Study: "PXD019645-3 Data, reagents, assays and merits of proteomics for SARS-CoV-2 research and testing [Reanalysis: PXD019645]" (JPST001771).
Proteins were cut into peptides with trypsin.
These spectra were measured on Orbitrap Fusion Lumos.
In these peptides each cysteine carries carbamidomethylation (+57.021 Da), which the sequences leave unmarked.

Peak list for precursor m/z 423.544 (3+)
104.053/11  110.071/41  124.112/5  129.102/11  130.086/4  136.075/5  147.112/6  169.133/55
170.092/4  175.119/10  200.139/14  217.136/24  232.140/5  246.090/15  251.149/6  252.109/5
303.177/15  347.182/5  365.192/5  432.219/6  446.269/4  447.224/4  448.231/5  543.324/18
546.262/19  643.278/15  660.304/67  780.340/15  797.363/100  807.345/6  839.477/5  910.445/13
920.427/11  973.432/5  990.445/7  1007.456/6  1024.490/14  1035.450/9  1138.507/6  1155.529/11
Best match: LMNLHNNEAGR 99%
Calculated monoisotopic mass: 1267.6092 Da; Observed mass: 1267.610 Da; Order not fixed by the main ion series: none
Assigned peaks:
104.053: M immonium
110.071: H immonium
175.119: y1
217.136: a2
232.140: y2
246.090: MN internal
251.149: LH internal
252.109: HN internal
303.177: y3
365.192: NLH internal
432.219: y4
546.262: y5
643.278: y6-NH3
660.304: y6
780.340: y7-NH3
797.363: y7
910.445: y8
1007.456: y9-NH3
1024.490: y9
1138.507: y10-NH3
1155.529: y10